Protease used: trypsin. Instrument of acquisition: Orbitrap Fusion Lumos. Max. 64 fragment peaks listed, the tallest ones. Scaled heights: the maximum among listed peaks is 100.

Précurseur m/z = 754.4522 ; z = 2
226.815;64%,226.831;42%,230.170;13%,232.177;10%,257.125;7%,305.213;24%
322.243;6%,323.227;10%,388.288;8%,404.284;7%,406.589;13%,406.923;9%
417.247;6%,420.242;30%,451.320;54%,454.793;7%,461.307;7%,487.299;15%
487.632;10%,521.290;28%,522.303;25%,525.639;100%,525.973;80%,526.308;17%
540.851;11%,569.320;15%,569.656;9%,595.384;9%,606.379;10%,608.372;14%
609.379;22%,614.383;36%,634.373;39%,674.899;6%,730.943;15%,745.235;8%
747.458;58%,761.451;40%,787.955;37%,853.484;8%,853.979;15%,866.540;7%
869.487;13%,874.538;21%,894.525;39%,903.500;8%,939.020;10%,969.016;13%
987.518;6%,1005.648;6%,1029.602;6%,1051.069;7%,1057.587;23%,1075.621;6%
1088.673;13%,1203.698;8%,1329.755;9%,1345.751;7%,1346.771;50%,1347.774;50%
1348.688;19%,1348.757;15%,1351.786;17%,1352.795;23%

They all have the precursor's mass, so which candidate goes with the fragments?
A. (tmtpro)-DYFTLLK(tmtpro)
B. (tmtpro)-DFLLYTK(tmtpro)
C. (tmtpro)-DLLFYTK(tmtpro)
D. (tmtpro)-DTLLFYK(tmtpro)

Which one? D, (tmtpro)-DTLLFYK(tmtpro). A count of matched b and y ions gives 4 for A, 4 for B, 4 for C and 11 for D.

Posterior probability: 99%
Fragment annotation: 305.213 cleaved tag, 420.242 b1, 451.320 y1, 521.290 b2, 606.379 a3, 614.383 y2, 634.373 b3, 747.458 b4, 761.451 y3, 874.538 y4, 894.525 b5, 1057.587 b6, 1088.673 y6